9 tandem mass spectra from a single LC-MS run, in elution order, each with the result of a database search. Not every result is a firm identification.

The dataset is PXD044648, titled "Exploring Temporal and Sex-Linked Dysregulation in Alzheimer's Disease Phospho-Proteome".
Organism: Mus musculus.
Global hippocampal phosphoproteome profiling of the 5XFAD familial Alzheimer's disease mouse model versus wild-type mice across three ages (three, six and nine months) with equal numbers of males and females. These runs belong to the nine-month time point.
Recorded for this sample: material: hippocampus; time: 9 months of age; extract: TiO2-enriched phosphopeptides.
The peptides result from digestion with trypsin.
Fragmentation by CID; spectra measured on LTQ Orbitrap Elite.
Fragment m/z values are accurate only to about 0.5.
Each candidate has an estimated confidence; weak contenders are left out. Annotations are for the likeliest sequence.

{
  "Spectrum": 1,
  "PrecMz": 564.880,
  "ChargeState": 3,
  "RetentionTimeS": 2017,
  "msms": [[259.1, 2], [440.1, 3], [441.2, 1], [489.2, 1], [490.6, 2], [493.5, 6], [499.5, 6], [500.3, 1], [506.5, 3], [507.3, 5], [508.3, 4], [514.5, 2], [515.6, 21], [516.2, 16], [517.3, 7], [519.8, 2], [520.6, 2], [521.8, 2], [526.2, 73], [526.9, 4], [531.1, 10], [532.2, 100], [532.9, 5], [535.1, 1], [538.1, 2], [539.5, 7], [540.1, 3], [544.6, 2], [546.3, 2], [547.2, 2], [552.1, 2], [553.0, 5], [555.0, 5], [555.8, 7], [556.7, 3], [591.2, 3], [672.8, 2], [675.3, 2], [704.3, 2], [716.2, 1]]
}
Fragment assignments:
* 591.2 = y10²⁺
* 532.2 = prec-H3PO4³⁺
Peptide call: HDTSAS[+79.9663]TQS[+79.9663]TPASSR (confidence 0.40) or HDTSAST[+79.9663]QS[+79.9663]TPASSR (confidence 0.20) or HDTSAS[+79.9663]TQST[+79.9663]PASSR (confidence 0.10) or HDTSAS[+79.9663]T[+79.9663]QSTPASSR (confidence 0.05)

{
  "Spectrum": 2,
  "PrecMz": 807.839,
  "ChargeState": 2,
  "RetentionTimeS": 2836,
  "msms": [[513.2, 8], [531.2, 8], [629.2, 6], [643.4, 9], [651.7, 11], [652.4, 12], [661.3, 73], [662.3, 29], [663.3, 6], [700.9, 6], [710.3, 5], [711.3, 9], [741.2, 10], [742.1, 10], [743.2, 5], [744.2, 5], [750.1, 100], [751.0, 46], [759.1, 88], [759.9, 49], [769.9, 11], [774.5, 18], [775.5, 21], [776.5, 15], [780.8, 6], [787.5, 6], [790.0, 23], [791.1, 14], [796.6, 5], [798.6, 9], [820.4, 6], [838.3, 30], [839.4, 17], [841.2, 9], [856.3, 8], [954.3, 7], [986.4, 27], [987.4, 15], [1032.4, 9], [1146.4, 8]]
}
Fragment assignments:
* 661.3 = y6
* 774.5 = y7
* 986.4 = y9
* 1146.4 = y10
* 700.9 = y12²⁺
* 629.2 = b5
* 841.2 = b7
* 954.3 = b8
* 643.4 = y6-H2O
* 651.7 = y12-H3PO4²⁺
* 531.2 = b5-H3PO4
* 856.3 = b8-H3PO4
* 759.1 = prec-H3PO4²⁺
* 798.6 = prec-H2O²⁺
* 662.3 = y6 M+1
* 987.4 = y9 M+1
Peptide call: LTS[+79.9663]SC[+57.0215]PDLPSQSDK (confidence 0.45) or LTSS[+79.9663]C[+57.0215]PDLPSQSDK (confidence 0.45)
Species: Mus musculus

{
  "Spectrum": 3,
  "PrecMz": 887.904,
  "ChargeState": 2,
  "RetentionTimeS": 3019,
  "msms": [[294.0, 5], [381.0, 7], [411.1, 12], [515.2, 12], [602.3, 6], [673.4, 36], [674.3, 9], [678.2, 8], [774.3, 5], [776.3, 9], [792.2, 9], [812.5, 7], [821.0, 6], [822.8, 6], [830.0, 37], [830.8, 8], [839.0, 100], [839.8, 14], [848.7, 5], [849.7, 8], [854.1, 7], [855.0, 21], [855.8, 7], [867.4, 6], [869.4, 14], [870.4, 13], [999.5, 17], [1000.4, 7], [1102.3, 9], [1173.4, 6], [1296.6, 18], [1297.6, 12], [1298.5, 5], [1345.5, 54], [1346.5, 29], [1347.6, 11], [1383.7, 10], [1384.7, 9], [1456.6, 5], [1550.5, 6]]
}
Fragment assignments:
* 515.2 = y5
* 602.3 = y6
* 673.4 = y7
* 999.5 = y10
* 1296.6 = y13
* 1383.7 = y14
* 776.3 = b7
* 1102.3 = b10
* 1173.4 = b11
* 1456.6 = b14
* 867.4 = y9-H2O
* 294.0 = b3-H3PO4
* 381.0 = b4-H3PO4
* 678.2 = b7-H3PO4
* 792.2 = b8-H3PO4
* 839.0 = prec-H3PO4²⁺
* 674.3 = y7 M+1
* 1000.4 = y10 M+1
* 1297.6 = y13 M+1
* 1384.7 = y14 M+1
Peptide call: S[+79.9663]HSSPSLNPDASPVTAK (confidence 0.45) or SHS[+79.9663]SPSLNPDASPVTAK (confidence 0.30) or SHSS[+79.9663]PSLNPDASPVTAK (confidence 0.25)
Species: Mus musculus

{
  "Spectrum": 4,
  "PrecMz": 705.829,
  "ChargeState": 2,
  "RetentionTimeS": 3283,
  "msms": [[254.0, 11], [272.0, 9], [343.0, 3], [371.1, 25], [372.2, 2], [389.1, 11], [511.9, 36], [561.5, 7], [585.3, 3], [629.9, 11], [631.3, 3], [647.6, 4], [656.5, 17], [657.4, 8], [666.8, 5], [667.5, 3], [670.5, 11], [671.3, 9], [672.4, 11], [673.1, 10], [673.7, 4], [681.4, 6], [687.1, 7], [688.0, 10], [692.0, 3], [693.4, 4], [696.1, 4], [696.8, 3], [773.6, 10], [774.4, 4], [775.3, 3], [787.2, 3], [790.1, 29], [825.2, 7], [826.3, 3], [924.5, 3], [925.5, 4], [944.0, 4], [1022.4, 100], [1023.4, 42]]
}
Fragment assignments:
* 925.5 = y9
* 1022.4 = y10
* 511.9 = y10²⁺
* 561.5 = y11²⁺
* 389.1 = b4
* 924.5 = y10-H3PO4
* 272.0 = b3-H2O
* 371.1 = b4-H2O
* 372.2 = b4-H2O M+1
* 1023.4 = y10 M+1
Peptide call: DSSVPGS[+79.9663]PSSIVAK (confidence 0.50) or DSSVPGSPSS[+79.9663]IVAK (confidence 0.05) or DSSVPGSPS[+79.9663]SIVAK (confidence 0.05)

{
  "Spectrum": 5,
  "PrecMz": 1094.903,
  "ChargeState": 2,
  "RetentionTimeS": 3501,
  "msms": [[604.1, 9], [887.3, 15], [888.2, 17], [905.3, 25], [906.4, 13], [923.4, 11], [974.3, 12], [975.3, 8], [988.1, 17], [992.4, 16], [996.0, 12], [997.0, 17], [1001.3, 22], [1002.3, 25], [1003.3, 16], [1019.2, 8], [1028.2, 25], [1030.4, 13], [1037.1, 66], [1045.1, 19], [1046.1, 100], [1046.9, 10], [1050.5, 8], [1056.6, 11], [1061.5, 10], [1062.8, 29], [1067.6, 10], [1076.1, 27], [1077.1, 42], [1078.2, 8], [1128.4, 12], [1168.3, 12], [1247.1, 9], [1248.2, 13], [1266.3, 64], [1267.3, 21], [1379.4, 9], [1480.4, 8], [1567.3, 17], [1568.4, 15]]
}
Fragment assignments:
* 905.3 = y7
* 1002.3 = y8
* 1266.3 = y10
* 1379.4 = y11
* 1480.4 = y12
* 1567.3 = y13
* 1037.1 = y18²⁺
* 923.4 = b9
* 887.3 = y7-H2O
* 888.2 = y7-NH3
* 1001.3 = y9-H3PO4
* 1168.3 = y10-H3PO4
* 604.1 = b6-H2O
* 992.4 = b10-H3PO4
* 1046.1 = prec-H3PO4²⁺
* 906.4 = y7 M+1
* 1003.3 = y8 M+1
* 1267.3 = y10 M+1
* 1568.4 = y13 M+1
Peptide call: DYNASASTIS[+79.9663]PPSS[+79.9663]MEEDK (confidence 0.45) or DYNASASTIS[+79.9663]PPS[+79.9663]SMEEDK (confidence 0.40)
Species: Mus musculus

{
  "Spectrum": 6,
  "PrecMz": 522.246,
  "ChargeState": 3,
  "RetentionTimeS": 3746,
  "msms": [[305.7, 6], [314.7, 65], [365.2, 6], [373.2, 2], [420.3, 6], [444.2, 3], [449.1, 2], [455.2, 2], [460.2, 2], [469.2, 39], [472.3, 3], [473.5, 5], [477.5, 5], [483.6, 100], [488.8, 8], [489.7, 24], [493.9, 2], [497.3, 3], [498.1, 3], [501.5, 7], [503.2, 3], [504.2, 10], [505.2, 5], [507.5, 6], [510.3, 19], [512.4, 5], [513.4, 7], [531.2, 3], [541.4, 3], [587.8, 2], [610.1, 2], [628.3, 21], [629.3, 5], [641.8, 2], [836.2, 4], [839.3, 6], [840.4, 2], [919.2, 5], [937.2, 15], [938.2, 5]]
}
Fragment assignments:
* 373.2 = y3
* 444.2 = y4
* 531.2 = y5
* 628.3 = y6
* 314.7 = y6²⁺
* 365.2 = y7²⁺
* 836.2 = b7
* 937.2 = b8
* 469.2 = b8²⁺
* 839.3 = b8-H3PO4
* 420.3 = b8-H3PO4²⁺
* 512.4 = b10-H3PO4²⁺
* 489.7 = prec-H3PO4³⁺
* 629.3 = y6 M+1
* 840.4 = b8-H3PO4 M+1
* 938.2 = b8 M+1
Peptide call: S[+79.9663]PAEEELTPSAVVR (confidence 0.90)
Mods: phosphorylation on S1; Theoretical neutral mass: 1563.7182 Da; Intensity explained: 50%; Species: Mus musculus

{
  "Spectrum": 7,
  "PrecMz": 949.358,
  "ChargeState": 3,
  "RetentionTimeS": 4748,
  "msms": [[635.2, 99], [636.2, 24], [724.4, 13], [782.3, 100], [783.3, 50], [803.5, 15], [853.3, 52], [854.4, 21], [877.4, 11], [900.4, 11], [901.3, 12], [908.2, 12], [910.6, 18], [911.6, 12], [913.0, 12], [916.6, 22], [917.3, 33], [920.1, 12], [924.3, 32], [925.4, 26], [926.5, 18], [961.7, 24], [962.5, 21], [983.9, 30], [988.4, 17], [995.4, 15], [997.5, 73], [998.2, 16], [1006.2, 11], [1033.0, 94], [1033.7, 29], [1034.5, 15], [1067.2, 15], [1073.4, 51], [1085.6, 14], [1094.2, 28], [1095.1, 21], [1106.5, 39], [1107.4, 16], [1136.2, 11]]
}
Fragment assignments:
* 635.2 = y5
* 782.3 = y6
* 853.3 = y7
* 924.3 = y8
* 995.4 = y9
* 1006.2 = b9
* 961.7 = b17²⁺
* 997.5 = b18²⁺
* 1033.0 = b19²⁺
* 1106.5 = b20²⁺
* 908.2 = b9-H3PO4
* 877.4 = b16-H3PO4²⁺
* 913.0 = b17-H3PO4²⁺
* 983.9 = b19-H3PO4²⁺
* 636.2 = y5 M+1
* 783.3 = y6 M+1
* 854.4 = y7 M+1
Peptide call: AQNS[+79.9663]TDS[+79.9663]AAEEEEEAEAAAFPEAYR (confidence 0.45) or AQNS[+79.9663]T[+79.9663]DSAAEEEEEAEAAAFPEAYR (confidence 0.25) or AQNST[+79.9663]DS[+79.9663]AAEEEEEAEAAAFPEAYR (confidence 0.20)
Species: Mus musculus

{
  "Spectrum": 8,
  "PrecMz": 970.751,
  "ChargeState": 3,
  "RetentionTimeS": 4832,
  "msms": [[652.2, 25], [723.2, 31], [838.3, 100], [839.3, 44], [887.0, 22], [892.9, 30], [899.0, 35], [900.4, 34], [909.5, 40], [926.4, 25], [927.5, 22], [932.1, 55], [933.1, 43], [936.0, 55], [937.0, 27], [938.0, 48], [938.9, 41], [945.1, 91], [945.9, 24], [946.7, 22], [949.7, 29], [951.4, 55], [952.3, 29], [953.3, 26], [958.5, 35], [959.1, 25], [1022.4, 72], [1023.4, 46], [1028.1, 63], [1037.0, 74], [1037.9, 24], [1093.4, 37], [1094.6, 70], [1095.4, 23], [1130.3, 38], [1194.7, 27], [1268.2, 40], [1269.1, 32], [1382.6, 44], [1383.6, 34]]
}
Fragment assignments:
* 652.2 = y5
* 723.2 = y6
* 838.3 = y7
* 951.4 = y8
* 1022.4 = y9
* 1093.4 = y10
* 909.5 = b17²⁺
* 945.1 = b18²⁺
* 1037.0 = b20²⁺
* 1094.6 = b21²⁺
* 1194.7 = b23²⁺
* 1268.2 = b24²⁺
* 1382.6 = b26²⁺
* 1130.3 = b22²⁺ or b11-H2O
* 938.0 = prec-H3PO4³⁺
* 839.3 = y7 M+1
* 952.3 = y8 M+1
* 1023.4 = y9 M+1
Peptide call: SEPSS[+79.9663]PDHGSSAIEQDLAALDAEM[+15.9949]TQK (confidence 0.50) or SEPS[+79.9663]SPDHGSSAIEQDLAALDAEM[+15.9949]TQK (confidence 0.15) or S[+79.9663]EPSSPDHGSSAIEQDLAALDAEM[+15.9949]TQK (confidence 0.15)

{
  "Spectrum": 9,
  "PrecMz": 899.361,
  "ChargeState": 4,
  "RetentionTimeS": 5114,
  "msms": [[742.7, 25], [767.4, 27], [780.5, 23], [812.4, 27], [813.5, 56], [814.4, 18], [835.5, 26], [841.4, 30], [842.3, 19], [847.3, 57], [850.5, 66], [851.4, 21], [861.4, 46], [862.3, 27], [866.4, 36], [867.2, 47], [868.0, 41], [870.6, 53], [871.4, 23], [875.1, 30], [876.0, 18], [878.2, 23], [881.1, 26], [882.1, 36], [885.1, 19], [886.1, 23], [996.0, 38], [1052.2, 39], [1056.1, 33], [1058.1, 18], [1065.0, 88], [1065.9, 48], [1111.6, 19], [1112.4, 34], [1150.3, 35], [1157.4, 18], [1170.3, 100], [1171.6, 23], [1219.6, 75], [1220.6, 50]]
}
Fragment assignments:
* 812.4 = y6
* 1056.1 = y8
* 1157.4 = y9
* 867.2 = b8
* 878.2 = b15²⁺
* 1065.0 = b18²⁺
* 742.7 = b19³⁺
* 1219.6 = b21²⁺
* 1170.3 = b21-H3PO4²⁺ or b20²⁺
* 875.1 = prec-H3PO4⁴⁺
Peptide call: HS[+79.9663]AESSTSEDNS[+79.9663]PEHPYLPLVTDEDSWYNK (confidence 0.20) or HSAES[+79.9663]STSEDNS[+79.9663]PEHPYLPLVTDEDSWYNK (confidence 0.20) or HSAESS[+79.9663]TSEDNS[+79.9663]PEHPYLPLVTDEDSWYNK (confidence 0.15) or HSAESSTS[+79.9663]EDNS[+79.9663]PEHPYLPLVTDEDSWYNK (confidence 0.15)